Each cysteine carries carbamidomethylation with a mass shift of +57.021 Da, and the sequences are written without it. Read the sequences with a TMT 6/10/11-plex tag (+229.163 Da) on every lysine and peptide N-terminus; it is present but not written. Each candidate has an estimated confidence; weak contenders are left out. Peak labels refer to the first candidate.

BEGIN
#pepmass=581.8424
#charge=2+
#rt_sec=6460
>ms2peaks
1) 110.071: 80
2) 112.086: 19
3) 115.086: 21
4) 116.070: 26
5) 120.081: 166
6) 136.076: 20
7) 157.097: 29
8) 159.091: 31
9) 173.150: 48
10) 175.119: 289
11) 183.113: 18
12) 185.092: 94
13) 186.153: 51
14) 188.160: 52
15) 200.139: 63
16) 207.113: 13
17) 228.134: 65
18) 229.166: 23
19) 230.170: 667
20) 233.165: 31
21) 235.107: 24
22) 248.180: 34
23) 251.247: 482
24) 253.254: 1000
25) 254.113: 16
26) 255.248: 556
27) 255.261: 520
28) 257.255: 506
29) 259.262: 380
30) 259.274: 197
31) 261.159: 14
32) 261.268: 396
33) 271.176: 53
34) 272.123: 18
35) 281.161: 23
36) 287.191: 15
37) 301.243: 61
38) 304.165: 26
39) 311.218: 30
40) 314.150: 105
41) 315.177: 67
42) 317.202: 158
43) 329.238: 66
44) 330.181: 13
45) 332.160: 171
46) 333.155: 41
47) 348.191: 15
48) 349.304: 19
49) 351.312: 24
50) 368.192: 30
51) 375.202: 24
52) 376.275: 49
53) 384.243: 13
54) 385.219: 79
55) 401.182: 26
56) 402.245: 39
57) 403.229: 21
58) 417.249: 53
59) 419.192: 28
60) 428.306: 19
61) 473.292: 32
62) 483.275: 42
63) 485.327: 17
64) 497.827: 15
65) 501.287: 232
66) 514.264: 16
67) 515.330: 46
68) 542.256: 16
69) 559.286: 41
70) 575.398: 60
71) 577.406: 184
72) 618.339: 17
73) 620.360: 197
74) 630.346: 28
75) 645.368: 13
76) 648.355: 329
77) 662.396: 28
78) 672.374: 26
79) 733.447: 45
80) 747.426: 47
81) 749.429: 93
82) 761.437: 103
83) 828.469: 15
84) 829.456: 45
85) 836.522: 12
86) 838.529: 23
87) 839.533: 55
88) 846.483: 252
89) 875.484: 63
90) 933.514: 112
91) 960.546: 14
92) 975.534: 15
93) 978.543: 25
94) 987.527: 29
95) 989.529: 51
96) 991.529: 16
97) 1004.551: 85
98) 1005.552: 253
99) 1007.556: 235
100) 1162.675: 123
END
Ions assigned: 112.086 [immonium R-NH3]; 120.081 [immonium F]; 175.119 [y1]; 230.170 [whole tag]; 271.176 [y2-NH3]; 314.150 [int. PSF-H2O]; 317.202 [b1]; 330.181 [int. SFI-H2O]; 332.160 [int. PSF]; 348.191 [int. SFI]; 375.202 [int. FIN]; 385.219 [y3-NH3]; 402.245 [y3]; 473.292 [a3]; 483.275 [b3-H2O]; 501.287 [b3]; 515.330 [y4]; 559.286 [int. PSFIN]; 620.360 [a4]; 630.346 [b4-H2O]; 645.368 [y5-NH3]; 648.355 [b4]; 662.396 [y5]; 672.374 [int. PSFINL]; 733.447 [a5]; 749.429 [y6]; 761.437 [b5]; 828.469 [y7-H2O]; 829.456 [y7-NH3]; 846.483 [y7]; 875.484 [b6]; 1162.675 [parent]
Top hit: SPSFINLR, 0.99
Molecular formula: C50[13C]4H88N13[15N]O14; Theoretical neutral mass: 1161.6709 Da; Cleavages seen: 7 of 7; From protein: Calpain, invertebrate (MGAL_10B085742, A0A8B6BV54); Protein positions: 362-369; Stretches of unproven order: none

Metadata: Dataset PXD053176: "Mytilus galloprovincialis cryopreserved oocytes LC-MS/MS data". The specimen is from Mytilus galloprovincialis. Sample details: material: oocytes; multiplexed conditions: seawater control, DMSO 1.5 M, ethylene glycol 1.5 M, each cryoprotectant with flash freezing or monitored slow freezing; fraction: 7. Digestion of the proteins employed trypsin. What were the spectra measured on? LTQ Orbitrap Elite.